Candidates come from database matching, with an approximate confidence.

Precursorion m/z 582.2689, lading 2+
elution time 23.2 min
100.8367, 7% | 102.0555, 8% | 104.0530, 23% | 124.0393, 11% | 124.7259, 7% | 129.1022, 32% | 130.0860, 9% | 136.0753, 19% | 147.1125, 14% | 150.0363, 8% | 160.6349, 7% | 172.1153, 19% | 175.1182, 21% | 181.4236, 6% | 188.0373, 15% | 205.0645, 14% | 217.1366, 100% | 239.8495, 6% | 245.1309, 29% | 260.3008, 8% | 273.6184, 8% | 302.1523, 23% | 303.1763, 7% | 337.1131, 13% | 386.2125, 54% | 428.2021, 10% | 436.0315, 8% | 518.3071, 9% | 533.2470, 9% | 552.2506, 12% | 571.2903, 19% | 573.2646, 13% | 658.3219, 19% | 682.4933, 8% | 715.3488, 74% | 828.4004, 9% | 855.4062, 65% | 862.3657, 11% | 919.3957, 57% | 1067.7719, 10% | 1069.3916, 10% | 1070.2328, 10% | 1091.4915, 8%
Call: MLGM[Oxidation]GSGQPNR
Estimated confidence: 0.99
Formula: C45H78N16O16S2 | Bond coverage: 7 of 10 | Order not shown by the fragments: M1-L2, G7-Q8, P9-N10
Identified fragments: 104.0530 -> immonium M, 175.1182 -> y1, 205.0645 -> int(GM[Oxidation]), 217.1366 -> a2, 245.1309 -> b2, 302.1523 -> b3, 386.2125 -> y3, 571.2903 -> y5, 573.2646 -> precursor-H2O++, 658.3219 -> y6, 715.3488 -> y7, 855.4062 -> y9-CH4SO, 919.3957 -> y9

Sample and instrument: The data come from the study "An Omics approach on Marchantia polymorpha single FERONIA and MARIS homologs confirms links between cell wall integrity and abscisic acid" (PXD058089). The biological material was derived from Marchantia polymorpha. The sample: run type: fraction series; material: thallus with rhizoids; pooled conditions: Tak-1, Tak-2, Mpfer-1, Mpmri-1; extract: strong cation exchange fractionation; fraction: SCX fraction 7. Cleaved with trypsin. Fragmentation by HCD; spectra measured on Q Exactive Plus.